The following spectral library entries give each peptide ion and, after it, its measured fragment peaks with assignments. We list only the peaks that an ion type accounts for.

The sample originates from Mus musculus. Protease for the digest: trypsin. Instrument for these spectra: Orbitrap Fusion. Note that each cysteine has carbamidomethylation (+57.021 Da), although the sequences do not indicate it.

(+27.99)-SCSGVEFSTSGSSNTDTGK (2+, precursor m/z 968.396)
204.133 103 y2
258.053 146 b2-H2O
276.066 116 b2
305.183 159 y3
345.084 141 b3-H2O
363.095 112 b3
402.108 999 b4-H2O
420.117 716 b4
519.186 509 b5
521.261 161 y5
630.218 112 b6-H2O
648.230 282 b6
722.331 288 y7
809.362 144 y8
866.383 315 y9
953.420 345 y10
1054.469 267 y11
1123.476 111 y12-H2O
1141.500 384 y12
1288.557 330 y13
1417.617 177 y14
Reliability: 90%